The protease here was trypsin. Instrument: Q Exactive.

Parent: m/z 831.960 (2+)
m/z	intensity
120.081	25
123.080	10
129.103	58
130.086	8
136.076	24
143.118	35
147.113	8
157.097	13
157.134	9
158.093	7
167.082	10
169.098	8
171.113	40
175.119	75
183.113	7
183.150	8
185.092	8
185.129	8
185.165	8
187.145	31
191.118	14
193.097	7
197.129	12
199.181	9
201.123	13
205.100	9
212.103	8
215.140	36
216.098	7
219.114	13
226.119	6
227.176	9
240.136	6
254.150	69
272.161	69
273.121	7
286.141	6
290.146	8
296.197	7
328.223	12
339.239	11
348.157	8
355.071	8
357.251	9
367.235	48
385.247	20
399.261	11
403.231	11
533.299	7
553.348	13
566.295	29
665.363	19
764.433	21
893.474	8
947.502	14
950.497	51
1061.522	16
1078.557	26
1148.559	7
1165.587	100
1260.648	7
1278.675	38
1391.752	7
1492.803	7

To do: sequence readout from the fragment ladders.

Given a precursor m/z of 831.960 and a charge of 2+, the neutral mass equals 1661.905 Da.

We read the y series from the C-terminus, starting from water plus a proton (19.018):
y1 175.119: +156.101 = R
y2 290.146: +115.027 = D
y3 403.231: +113.085 = L/I
y4 566.295: +163.064 = Y
y5 665.363: +99.068 = V
y6 764.433: +99.070 = V
y7 893.474: +129.041 = E
y8 950.497: +57.023 = G
y9 1078.557: +128.060 = Q
y10 1165.587: +87.030 = S
y11 1278.675: +113.088 = L/I
y12 1391.752: +113.077 = L/I
y13 1492.803: +101.051 = T
From the last y ion to the whole peptide (MH+): 170.11 = possibly A + V, or G + L/I (order not shown)

b ions, from the N-terminus, starting at a proton (1.007):
b2 171.113: +170.106 = possibly A + V, or G + L/I (order not shown)
b3 272.161: +101.048 = T
b4 385.247: +113.086 = L/I

Partial sequence: <gap 170.106>TLLSQGEVVYLDR. Any L could be I.

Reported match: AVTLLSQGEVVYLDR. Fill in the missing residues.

170.106: AV, 170.106 by calculation
Its calculated mass is 1661.899 Da, and the precursor gives 1661.905.

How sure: 99%
Fragment matches:
| m/z | ion |
|---|---|
| 136.076 | imm Y |
| 143.118 | a2 |
| 158.093 | y1-NH3 |
| 171.113 | b2 |
| 175.119 | y1 |
| 183.113 | int. VT-H2O |
| 187.145 | int. TL-CO |
| 197.129 | int. TL-H2O |
| 199.181 | int. LL-CO |
| 201.123 | int. VT |
| 215.140 | int. TL |
| 216.098 | int. SQ |
| 227.176 | int. LL |
| 254.150 | b3-H2O |
| 272.161 | b3 |
| 273.121 | y2-NH3 |
| 286.141 | int. GEV |
| 290.146 | y2 |
| 328.223 | int. TLL |
| 357.251 | a4 |
| 367.235 | b4-H2O |
| 385.247 | b4 |
| 403.231 | y3 |
| 566.295 | y4 |
| 665.363 | y5 |
| 764.433 | y6 |
| 893.474 | y7 |
| 950.497 | y8 |
| 1061.522 | y9-NH3 |
| 1078.557 | y9 |
| 1148.559 | y10-NH3 |
| 1165.587 | y10 |
| 1278.675 | y11 |
| 1391.752 | y12 |
| 1492.803 | y13 |